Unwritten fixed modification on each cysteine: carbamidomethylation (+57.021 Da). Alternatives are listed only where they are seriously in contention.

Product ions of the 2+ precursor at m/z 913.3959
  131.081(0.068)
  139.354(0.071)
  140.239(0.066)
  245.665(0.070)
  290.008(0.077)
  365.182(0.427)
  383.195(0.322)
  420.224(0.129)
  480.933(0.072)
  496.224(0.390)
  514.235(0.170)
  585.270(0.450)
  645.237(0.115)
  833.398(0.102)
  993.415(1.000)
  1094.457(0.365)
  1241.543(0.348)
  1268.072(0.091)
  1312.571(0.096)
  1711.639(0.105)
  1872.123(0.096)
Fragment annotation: {"b4-18": 365.182, "b4": 383.195, "b5-18": 496.224, "b5": 514.235, "b6": 585.270, "b8": 833.398, "y9": 993.415, "y10": 1094.457, "y11": 1241.543, "y12": 1312.571}
Proposed peptide: (-17.03)-QLASMAFTPCGSQDMAK [strong, 90%]
Chemical formula: C76H120N20O26S3 | Calculated mass: 1824.7845 Da | Precursor error: -4.0 ppm | Intensity explained: 79%

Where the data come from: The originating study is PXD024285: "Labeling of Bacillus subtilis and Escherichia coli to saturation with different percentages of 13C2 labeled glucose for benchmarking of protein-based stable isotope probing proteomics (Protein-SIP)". The study covers Escherichia coli and Bacillus subtilis subsp. subtilis 6051-HGW. Benchmark for protein-based stable isotope probing: Escherichia coli and Bacillus subtilis pure cultures were grown to saturation labeling with glucose in which 0 to 10% was replaced by single-carbon labeled 13C2 glucose (eight levels, triplicate cultures). Proteomes were measured to test algorithms estimating 13C content of peptides. Peptides were generated by digestion with trypsin. MS2 spectra: HCD, acquired on Q Exactive Plus.